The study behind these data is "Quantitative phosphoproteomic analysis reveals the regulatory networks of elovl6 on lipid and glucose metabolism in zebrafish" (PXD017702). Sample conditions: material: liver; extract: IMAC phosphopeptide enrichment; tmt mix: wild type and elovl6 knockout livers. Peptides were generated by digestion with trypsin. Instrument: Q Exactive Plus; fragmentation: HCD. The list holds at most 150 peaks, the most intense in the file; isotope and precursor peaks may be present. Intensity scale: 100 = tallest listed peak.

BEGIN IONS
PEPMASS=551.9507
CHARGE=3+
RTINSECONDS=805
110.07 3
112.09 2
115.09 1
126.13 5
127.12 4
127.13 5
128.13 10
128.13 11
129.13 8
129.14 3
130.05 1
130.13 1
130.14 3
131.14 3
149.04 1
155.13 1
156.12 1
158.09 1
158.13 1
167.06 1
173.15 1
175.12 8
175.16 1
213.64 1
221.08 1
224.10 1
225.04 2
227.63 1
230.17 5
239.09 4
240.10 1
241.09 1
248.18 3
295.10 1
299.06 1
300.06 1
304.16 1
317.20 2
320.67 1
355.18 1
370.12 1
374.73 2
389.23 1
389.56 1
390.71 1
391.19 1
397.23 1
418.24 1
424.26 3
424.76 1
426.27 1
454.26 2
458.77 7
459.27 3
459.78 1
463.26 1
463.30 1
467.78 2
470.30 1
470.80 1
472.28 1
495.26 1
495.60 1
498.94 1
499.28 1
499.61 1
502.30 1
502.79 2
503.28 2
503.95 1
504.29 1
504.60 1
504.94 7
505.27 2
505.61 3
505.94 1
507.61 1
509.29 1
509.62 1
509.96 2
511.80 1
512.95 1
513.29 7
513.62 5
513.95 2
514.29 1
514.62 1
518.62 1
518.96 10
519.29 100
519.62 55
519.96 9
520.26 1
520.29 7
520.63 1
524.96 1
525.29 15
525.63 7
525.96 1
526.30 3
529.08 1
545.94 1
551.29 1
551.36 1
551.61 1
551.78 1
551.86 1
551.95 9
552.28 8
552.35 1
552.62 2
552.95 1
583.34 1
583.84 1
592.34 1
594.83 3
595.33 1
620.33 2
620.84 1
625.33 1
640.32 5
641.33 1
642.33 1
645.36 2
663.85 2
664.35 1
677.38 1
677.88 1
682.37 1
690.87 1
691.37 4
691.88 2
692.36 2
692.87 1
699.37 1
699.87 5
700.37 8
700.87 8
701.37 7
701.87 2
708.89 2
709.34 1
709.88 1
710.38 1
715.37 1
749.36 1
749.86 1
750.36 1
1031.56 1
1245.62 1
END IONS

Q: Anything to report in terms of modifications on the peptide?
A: Reportable modification: yes; a TMT 6/10/11-plex tag on the N-terminus, phosphorylation on S5 and a TMT 6/10/11-plex tag on K7.

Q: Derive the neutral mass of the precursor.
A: A neutral mass of 1652.830 Da follows from (m/z − 1.00728) × 3.

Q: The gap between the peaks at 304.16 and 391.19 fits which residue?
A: The match is serine (S): gap 87.03, residue mass 87.03.

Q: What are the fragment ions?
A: 519.29 p-H3PO4+++, 519.62 p-H3PO4+++ isotope, 525.29 b3+, 128.13 tag reporter, 128.13 tag reporter, 519.96 p-H3PO4+++ 2nd isotope, 551.95 p+++, 129.13 tag reporter, 552.28 p+++ isotope, 175.12 y1+, 520.29 p-H3PO4+++ 3rd isotope, 458.77 y6-H3PO4++, 127.13 tag reporter, 126.13 tag reporter, 230.17 tag ion, 640.32 b4+, 691.37 b9-H3PO4++, 127.12 tag reporter, 424.26 y5++, 526.30 b3+ isotope, 129.14 tag reporter, 131.14 tag reporter, 110.07 imm H, 130.14 tag reporter, 459.27 y6-H3PO4++ isotope, 691.88 b9-H3PO4++ isotope, 620.33 y9-H3PO4++, 454.26 b2+, 552.62 p+++ 2nd isotope, 317.20 b1+, 112.09 imm R-NH3, 374.73 y4++, 583.34 b7-H3PO4++, 552.95 p+++ 3rd isotope, 355.18 b5-H3PO4++, 620.84 y9-H3PO4++ isotope, 320.67 b4++, 641.33 b4+ isotope, 709.34 b5-H3PO4+, 227.63 b2++, 426.27 a2+, 391.19 y3+, 158.09 y1-NH3+, 1031.56 y7-H3PO4+, 545.94 p-H2O+++, 583.84 b7-H3PO4++ isotope, 424.76 y5++ isotope, 304.16 y2+, 642.33 b4+ 2nd isotope, 130.13 tag reporter, 459.78 y6-H3PO4++ 2nd isotope

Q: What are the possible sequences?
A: (tmt)-SHADS(ph)VK(tmt)SER
Match confidence: 99%

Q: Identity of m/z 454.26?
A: Ion b2+ is the peak at m/z 454.26: the first 2 residues (SH), charge 1+.

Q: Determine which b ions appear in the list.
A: b1, b2, b3 and b4.

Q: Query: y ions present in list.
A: y1, y2, y3, y4 and y5.